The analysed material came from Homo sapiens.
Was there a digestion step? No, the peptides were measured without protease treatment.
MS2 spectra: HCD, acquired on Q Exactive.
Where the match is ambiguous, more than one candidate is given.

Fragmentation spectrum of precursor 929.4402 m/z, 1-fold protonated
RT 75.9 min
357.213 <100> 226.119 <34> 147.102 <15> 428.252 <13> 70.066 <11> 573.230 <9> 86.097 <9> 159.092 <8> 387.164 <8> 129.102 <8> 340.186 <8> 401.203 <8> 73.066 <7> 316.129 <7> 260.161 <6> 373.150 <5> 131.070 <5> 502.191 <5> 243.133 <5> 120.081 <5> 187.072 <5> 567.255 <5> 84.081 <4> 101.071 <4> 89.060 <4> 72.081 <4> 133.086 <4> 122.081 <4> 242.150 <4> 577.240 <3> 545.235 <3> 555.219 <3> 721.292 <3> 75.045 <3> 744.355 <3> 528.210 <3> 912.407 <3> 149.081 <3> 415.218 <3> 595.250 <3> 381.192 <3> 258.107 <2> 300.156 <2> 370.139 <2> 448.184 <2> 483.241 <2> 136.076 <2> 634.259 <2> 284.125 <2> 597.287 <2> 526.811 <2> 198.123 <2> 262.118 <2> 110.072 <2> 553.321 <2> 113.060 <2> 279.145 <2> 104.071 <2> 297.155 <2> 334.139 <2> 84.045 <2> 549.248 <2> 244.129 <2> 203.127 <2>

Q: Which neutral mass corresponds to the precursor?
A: The calculation (m/z − 1.00728) × 1 returns 928.433 Da.

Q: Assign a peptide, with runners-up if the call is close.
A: GEWEAPQI
Confidence in the match: secure

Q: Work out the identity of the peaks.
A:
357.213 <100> [y_3] 226.119 <34> [internal PQ] 147.102 <15> [?] 428.252 <13> [y_4] 70.066 <11> [imm(P)] 573.230 <9> [b_5] 86.097 <9> [imm(L/I)] 159.092 <8> [imm(W)] 387.164 <8> [internal WEA] 129.102 <8> [?] 340.186 <8> [?] 401.203 <8> [?] 73.066 <7> [?] 316.129 <7> [internal EW] 260.161 <6> [y_2] 373.150 <5> [b_3] 131.070 <5> [?] 502.191 <5> [b_4] 243.133 <5> [?] 120.081 <5> [?] 187.072 <5> [b_2] 567.255 <5> [?] 84.081 <4> [?] 101.071 <4> [imm(Q)] 89.060 <4> [?] 72.081 <4> [?] 133.086 <4> [?] 122.081 <4> [?] 242.150 <4> [y_2-H2O] 577.240 <3> [?] 545.235 <3> [a_5] 555.219 <3> [b_5-H2O] 721.292 <3> [?] 75.045 <3> [?] 744.355 <3> [?] 528.210 <3> [?] 912.407 <3> [prec-NH3] 149.081 <3> [?] 415.218 <3> [?] 595.250 <3> [?] 381.192 <3> [?] 258.107 <2> [?] 300.156 <2> [?] 370.139 <2> [?] 448.184 <2> [?] 483.241 <2> [?] 136.076 <2> [?] 634.259 <2> [?] 284.125 <2> [?] 597.287 <2> [?] 526.811 <2> [?] 198.123 <2> [internal PQ-CO] 262.118 <2> [?] 110.072 <2> [?] 553.321 <2> [?] 113.060 <2> [?] 279.145 <2> [?] 104.071 <2> [?] 297.155 <2> [internal APQ] 334.139 <2> [?] 84.045 <2> [imm(E-H2O)] 549.248 <2> [?] 244.129 <2> [?] 203.127 <2> [?]

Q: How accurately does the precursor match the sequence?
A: The mass error is +4.2 ppm, as the calculated m/z is 929.4363.

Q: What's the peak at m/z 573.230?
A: It is b_5 at m/z 573.230: the first 5 residues (GEWEA), charge 1+.